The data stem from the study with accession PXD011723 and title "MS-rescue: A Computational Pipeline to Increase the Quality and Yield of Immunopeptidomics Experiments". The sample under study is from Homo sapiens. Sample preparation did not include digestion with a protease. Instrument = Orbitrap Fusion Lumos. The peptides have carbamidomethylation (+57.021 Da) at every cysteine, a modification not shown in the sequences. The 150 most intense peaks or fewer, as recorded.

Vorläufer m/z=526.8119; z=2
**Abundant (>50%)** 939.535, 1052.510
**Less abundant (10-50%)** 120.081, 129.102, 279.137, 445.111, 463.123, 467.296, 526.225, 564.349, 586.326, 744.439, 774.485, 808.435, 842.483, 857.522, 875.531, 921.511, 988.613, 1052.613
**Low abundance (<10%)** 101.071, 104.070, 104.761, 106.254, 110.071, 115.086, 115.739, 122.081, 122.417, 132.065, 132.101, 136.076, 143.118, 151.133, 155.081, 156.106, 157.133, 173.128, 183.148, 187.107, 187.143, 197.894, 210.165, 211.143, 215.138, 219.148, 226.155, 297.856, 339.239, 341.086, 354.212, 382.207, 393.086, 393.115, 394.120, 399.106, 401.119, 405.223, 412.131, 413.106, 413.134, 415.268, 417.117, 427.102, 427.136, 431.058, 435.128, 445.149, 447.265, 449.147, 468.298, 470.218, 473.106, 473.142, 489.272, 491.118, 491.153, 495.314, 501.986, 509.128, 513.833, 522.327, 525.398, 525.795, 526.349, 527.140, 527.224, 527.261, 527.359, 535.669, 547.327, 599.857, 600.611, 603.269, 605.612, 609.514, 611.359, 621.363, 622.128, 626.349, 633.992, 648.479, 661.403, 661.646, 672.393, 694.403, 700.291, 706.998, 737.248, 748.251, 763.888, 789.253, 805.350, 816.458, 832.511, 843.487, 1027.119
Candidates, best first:
#1 LPKQPPLM(ox)L 99%
PTMs: oxidation on M8
Molecular formula: C49H85N11O12S
Bond coverage: 8 of 8
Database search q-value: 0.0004
Protein: Ran-binding protein 10 (RANBP10, Q6VN20)
Position in protein: 582-590
Taxon: Homo sapiens
Observed mass: 1051.609 Da
Labelled peaks: 101.071: imm(Q), 132.101: y1, 183.148: a2, 211.143: b2, 215.138: y2-CH4SO, 279.137: y2, 339.239: b3, 354.212: int. PKQ, 467.296: b4, 468.298: b4 isotope, 489.272: y4, 522.327: y5-CH4SO, 547.327: b5-NH3, 564.349: b5, 586.326: y5, 661.403: b6, 774.485: b7, 842.483: y7, 843.487: y7 isotope, 857.522: b8-CH4SO, 875.531: y8-CH4SO, 939.535: y8, 1052.613: precursor